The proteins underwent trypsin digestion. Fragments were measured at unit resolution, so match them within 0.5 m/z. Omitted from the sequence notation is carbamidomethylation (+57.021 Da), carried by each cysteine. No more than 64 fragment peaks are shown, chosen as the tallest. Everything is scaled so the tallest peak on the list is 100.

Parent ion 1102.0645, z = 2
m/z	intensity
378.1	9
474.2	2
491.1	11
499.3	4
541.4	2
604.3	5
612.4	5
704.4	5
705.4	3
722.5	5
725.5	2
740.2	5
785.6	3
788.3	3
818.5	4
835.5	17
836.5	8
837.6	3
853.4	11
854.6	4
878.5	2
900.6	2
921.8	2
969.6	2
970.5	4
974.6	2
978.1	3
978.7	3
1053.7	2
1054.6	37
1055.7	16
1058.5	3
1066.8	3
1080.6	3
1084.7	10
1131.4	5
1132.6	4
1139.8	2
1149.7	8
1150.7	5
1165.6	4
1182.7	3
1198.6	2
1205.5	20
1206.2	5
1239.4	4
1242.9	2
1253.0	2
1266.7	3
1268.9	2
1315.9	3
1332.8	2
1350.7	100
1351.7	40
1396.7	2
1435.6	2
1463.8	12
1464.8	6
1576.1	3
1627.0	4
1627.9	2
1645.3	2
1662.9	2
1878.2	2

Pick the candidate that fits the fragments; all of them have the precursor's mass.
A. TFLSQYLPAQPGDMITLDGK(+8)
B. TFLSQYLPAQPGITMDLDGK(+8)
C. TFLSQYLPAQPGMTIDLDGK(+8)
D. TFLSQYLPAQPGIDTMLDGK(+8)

Result: A, TFLSQYLPAQPGDMITLDGK(+8). Ion matches (b and y): 14 for A, 11 for B, 11 for C and 11 for D.

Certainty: near certain, 99%
Explained peaks: y5 = 541.4 | b6-H2O = 722.5 | b6 = 740.2 | y7 = 785.6 | b7-H2O = 835.5 | b7 = 853.4 | b7 iso1 = 854.6 | y8 = 900.6 | y18^2 = 978.1 | y10 = 1054.6 | y10 iso1 = 1055.7 | b10 = 1149.7 | b10 iso1 = 1150.7 | y11-NH3 = 1165.6 | y11 = 1182.7 | y13 = 1350.7 | y13 iso1 = 1351.7 | y14 = 1463.8 | y14 iso1 = 1464.8 | y15 = 1627.0 | y15 iso1 = 1627.9 | b15 = 1662.9